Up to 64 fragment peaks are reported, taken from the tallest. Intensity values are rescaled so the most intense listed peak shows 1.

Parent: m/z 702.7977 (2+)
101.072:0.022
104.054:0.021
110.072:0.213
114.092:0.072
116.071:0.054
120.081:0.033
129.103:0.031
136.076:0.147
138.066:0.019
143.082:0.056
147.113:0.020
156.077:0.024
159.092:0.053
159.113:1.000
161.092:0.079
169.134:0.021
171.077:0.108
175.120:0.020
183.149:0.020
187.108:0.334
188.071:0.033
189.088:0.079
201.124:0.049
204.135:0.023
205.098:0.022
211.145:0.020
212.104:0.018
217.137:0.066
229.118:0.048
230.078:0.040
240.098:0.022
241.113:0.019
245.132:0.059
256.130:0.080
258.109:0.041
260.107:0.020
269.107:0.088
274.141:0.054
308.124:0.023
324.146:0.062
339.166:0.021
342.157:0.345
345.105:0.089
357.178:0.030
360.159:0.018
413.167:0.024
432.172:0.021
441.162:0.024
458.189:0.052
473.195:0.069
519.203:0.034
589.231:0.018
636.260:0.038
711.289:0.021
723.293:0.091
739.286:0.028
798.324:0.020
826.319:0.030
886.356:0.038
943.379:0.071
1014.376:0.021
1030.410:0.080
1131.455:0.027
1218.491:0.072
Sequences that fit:
* SVSTSGYSYMHW (high)
Elemental formula: C63H85N15O20S
Precursor mass error: -0.5 ppm
Backbone bonds with an ion: 10 of 11
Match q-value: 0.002
Measured neutral mass: 1403.581 Da
Termini: one end was not made by the enzyme
Order taken from the database: S1-V2
Peak annotations: 205.098 -> y1; 342.157 -> y2; 473.195 -> y3; 636.260 -> y4; 723.293 -> y5; 886.356 -> y6; 943.379 -> y7; 1030.410 -> y8; 1131.455 -> y9; 1218.491 -> y10; 187.108 -> b2; 274.141 -> b3; 324.146 -> y2-H2O; 256.130 -> b3-H2O; 357.178 -> b4-H2O; 159.113 -> a2; 161.092 -> int ST-CO; 171.077 -> int ST-H2O; 189.088 -> int ST; 241.113 -> int MH-CO; 269.107 -> int MH; 308.124 -> int SGY; 432.172 -> int YMH; 519.203 -> int SYMH; 104.054 -> Imm-M; 110.072 -> Imm-H; 136.076 -> Imm-Y; 159.092 -> Imm-W

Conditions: Enzyme used for proteolysis: trypsin. Fragmentation was carried out by HCD, with Q Exactive HF as the instrument.